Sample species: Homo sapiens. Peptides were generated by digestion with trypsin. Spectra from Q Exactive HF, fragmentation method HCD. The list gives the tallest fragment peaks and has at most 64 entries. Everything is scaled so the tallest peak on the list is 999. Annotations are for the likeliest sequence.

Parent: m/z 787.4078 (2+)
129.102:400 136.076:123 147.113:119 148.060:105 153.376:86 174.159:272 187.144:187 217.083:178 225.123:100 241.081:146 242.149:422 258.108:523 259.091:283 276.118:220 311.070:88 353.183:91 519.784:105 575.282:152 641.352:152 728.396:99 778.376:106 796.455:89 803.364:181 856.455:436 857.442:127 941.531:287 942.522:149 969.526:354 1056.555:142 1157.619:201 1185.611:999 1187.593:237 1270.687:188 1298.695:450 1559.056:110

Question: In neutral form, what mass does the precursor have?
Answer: 1572.801 Da, where the mass equals 2 times (m/z − 1.00728).

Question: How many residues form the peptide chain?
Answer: 13 residues long.

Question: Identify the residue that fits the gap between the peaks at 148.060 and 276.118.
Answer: Here the gap is 128.058, a match for glutamine (Q) with its residue mass of 128.059.

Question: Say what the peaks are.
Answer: 148.060 = y1 +E | 276.118 = y2 +Q | 641.352 = b5 | 728.396 = b6 +S | 856.455 = b7 +Q | 969.526 = b8 +I | 1056.555 = b9 +S | 1185.611 = b10 +E | 1298.695 = b11 +L | 258.108 = y2-H2O | 259.091 = y2-NH3 | 519.784 = b9-H2O(2+) | 1157.619 = a10 | 217.083 = int ES | 242.149 = int QI

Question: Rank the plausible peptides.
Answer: IRELESQISELQE
Assignment confidence: almost certain
Alternative assignments: -

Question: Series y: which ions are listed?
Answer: y1 and y2.